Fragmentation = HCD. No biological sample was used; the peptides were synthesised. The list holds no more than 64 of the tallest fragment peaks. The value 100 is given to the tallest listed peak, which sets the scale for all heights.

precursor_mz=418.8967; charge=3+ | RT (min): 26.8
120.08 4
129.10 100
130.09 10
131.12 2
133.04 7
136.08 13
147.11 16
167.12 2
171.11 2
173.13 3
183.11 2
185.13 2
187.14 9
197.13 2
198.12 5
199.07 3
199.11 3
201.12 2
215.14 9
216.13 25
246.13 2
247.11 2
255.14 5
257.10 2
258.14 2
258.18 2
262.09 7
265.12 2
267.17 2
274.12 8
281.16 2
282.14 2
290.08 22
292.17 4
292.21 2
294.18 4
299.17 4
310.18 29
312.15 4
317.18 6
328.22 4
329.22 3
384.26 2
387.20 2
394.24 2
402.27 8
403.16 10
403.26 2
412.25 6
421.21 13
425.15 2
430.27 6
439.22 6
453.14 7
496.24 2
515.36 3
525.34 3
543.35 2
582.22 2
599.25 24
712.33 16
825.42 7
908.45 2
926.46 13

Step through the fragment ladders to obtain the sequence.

The neutral mass of the precursor (m/z 418.8967, 3+) is 1253.668 Da.

y series, C-terminal end first, starting from the mass of water plus a proton (19.018):
y1 147.11: +128.09 = K
y2 310.18: +163.07 = Y
y3 439.22: +129.04 = E
y4 599.25: +160.03 = C(+57.02)
y5 712.33: +113.08 = L/I
y6 825.42: +113.09 = L/I
y7 926.46: +101.04 = T
Subtracting the last y ion from MH+: 328.22 = an unread stretch

From a start of one proton (1.007), the b ions read from the N-terminal end:
b2 201.12: +200.11 = perhaps L/I + S, or T + V (order unknown)
b3 329.22: +128.10 = K
b4 430.27: +101.05 = T
b5 543.35: +113.08 = L/I

These singly charged ions give only part of the sequence: {200.11}KTLLC[+57.0215]EYK. Read L as L or I.

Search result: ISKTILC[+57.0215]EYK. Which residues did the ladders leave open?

- IS: calculated 200.116, observed 200.11
Its calculated mass is 1253.669 Da, and the precursor gives 1253.668.

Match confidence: 99%
Fragment annotation:
129.10	y1-H2O
130.09	y1-NH3
133.04	imm(C(cam))
136.08	imm(Y)
147.11	y1
173.13	a2
183.11	b2-H2O
201.12	b2
292.17	y2-H2O
299.17	internal SKT-H2O
310.18	y2
317.18	internal SKT
328.22	internal TIL
329.22	b3
387.20	internal ILC[+57.0215]
402.27	a4
403.16	internal LC[+57.0215]E
412.25	b4-H2O
421.21	y3-H2O
430.27	b4
439.22	y3
453.14	internal C[+57.0215]EY
515.36	a5
525.34	b5-H2O
543.35	b5
582.22	y4-NH3
599.25	y4
712.33	y5
825.42	y6
908.45	y7-H2O
926.46	y7